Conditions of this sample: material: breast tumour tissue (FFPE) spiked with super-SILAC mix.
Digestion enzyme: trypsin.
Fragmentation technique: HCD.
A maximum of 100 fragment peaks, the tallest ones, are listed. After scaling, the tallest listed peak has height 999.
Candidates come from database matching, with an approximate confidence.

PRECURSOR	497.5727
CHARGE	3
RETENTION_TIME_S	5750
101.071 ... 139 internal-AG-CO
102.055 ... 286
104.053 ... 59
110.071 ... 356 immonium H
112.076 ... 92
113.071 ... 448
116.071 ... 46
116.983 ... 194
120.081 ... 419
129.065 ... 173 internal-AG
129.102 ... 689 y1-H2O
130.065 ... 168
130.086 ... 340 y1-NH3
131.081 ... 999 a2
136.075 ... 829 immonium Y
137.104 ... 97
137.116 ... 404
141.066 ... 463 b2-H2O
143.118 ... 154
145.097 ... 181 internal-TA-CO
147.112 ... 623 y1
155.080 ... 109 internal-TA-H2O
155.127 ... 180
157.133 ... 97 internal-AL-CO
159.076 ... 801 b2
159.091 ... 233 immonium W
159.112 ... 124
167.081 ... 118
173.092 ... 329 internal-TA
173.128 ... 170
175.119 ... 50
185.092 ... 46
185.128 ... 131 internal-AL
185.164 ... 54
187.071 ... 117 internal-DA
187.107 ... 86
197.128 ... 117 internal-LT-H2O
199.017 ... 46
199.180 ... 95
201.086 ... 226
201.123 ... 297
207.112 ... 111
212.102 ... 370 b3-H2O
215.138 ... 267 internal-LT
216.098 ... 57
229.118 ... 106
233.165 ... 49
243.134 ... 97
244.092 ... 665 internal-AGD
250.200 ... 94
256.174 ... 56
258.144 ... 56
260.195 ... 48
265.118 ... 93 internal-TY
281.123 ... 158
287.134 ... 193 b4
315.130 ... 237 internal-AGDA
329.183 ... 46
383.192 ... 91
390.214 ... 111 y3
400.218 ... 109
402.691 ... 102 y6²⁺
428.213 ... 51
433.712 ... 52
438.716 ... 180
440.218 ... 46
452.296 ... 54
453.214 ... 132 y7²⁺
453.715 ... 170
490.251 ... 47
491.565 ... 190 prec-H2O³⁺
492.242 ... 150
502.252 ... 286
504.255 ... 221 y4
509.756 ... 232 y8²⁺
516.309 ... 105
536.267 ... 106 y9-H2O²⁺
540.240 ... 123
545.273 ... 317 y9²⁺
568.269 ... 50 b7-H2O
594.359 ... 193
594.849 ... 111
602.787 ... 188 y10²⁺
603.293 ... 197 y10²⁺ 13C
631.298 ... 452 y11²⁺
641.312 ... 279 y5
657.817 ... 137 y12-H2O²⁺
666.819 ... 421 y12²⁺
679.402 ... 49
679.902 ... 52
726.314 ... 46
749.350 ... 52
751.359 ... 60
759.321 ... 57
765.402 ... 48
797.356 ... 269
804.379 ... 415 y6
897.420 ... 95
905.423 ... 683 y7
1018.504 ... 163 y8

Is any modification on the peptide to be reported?
Nope.

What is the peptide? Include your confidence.
GTAGDALTYHNGWK [0.99]

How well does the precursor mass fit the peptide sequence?
Expected m/z 497.5723; deviation +0.9 ppm.

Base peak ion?
Ion: a2. m/z: 131.081. Corresponds to the first 2 residues (GT), charge 1+, minus CO.